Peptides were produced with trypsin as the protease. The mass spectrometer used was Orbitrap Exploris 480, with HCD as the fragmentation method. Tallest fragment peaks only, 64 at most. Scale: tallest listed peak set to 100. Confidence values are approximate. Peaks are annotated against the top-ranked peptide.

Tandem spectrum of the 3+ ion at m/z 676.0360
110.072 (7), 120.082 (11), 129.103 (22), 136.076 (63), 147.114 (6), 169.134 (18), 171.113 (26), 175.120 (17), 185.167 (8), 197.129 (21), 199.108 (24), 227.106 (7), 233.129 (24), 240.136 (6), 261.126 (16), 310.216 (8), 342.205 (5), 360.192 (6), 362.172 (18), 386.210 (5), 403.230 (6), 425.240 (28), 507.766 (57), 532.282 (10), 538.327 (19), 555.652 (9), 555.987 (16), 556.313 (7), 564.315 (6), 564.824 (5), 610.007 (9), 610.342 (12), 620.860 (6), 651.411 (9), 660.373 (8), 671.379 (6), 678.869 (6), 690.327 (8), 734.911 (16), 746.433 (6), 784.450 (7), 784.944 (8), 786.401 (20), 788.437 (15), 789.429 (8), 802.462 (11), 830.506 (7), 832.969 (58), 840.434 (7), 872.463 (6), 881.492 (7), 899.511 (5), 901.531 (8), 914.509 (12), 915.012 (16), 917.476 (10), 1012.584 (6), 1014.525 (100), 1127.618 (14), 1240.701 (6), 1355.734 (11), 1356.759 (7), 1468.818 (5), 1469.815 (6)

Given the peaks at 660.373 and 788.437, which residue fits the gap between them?
A difference of 128.064 is observed; it matches glutamine (Q), residue mass 128.059.

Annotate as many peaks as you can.
175.120 y1 +R; 403.230 y3 +LD; 532.282 y4 +E; 660.373 y5 +K; 788.437 y6 +Q; 917.476 y7 +E; 1014.525 y8 +P; 507.766 y8^2; 1127.618 y9 +L; 564.315 y9^2; 1240.701 y10 +L; 620.860 y10^2; 1355.734 y11 +D; 1468.818 y12 +I; 734.911 y12^2; 784.450 y13^2 +V; 832.969 y14^2 +P; 555.652 y14^3; 914.509 y15^2 +Y; 610.007 y15^3; 199.108 b2 +TP; 362.172 b3 +Y; 671.379 b6 +PVI; 786.401 b7 +D; 899.511 b8 +L; 1012.584 b9 +L; 386.210 y3-NH3; 881.492 b8-H2O; 171.113 a2; 169.134 internal-PV-CO; 197.129 internal-PV; 227.106 internal-PE; 233.129 internal-PY-CO; 261.126 internal-PY; 310.216 internal-PVI; 342.205 internal-IDL; 360.192 internal-YPV; 425.240 internal-PVID; 538.327 internal-PVIDL; 651.411 internal-PVIDLL; 136.076 Y immonium; 555.987 y14^3+i; 610.342 y15^3+i; 915.012 y15^2+i; 1469.815 y12+i

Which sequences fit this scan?
#1 TPYPVIDLLPEQKELDR	near certain, 99%